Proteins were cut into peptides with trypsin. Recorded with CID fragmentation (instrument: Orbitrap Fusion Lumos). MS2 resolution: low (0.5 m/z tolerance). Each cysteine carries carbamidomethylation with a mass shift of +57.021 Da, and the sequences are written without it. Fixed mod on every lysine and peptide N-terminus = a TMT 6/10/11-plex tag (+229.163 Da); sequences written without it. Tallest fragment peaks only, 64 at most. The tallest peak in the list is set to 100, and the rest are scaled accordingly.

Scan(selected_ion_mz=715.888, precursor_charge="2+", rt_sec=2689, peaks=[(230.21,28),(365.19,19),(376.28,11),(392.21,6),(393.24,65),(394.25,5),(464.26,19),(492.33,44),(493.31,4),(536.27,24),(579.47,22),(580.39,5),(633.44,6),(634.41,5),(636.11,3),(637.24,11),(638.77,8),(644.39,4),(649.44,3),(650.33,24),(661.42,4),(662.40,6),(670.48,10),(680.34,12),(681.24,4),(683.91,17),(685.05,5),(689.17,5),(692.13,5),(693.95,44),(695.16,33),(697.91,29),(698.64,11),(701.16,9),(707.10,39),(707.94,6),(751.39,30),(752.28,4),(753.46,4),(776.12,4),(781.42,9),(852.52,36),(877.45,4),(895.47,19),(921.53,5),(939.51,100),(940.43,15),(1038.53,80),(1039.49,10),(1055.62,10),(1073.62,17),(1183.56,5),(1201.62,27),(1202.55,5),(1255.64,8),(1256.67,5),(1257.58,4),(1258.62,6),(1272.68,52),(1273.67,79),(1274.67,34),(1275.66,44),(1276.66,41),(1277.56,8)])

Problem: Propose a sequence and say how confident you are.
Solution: YVSTTNCK, 99%

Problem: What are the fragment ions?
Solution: 376.28 -> y1+; 536.27 -> y2+; 650.33 -> y3+; 751.39 -> y4+; 852.52 -> y5+; 939.51 -> y6+; 1038.53 -> y7+; 393.24 -> b1+; 492.33 -> b2+; 579.47 -> b3+; 680.34 -> b4+; 781.42 -> b5+; 895.47 -> b6+; 1055.62 -> b7+; 633.44 -> y3-NH3+; 921.53 -> y6-H2O+; 662.40 -> b4-H2O+; 877.45 -> b6-H2O+; 365.19 -> a1+; 464.26 -> a2+; 753.46 -> a5+; 707.10 -> precursor-H2O++; 394.25 -> b1+ 13C; 493.31 -> b2+ 13C; 580.39 -> b3+ 13C; 681.24 -> b4+ 13C; 752.28 -> y4+ 13C; 940.43 -> y6+ 13C; 1039.49 -> y7+ 13C

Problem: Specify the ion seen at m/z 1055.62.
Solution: m/z 1055.62: b7+, the first 7 residues (YVSTTNC), charge 1+.

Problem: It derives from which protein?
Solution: Lysyl oxidase homolog 1 (Loxl1, P97873), residues 596 to 603.

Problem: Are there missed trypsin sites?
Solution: No site was missed.

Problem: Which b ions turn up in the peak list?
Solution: b1, b2, b3, b4, b5, b6 and b7.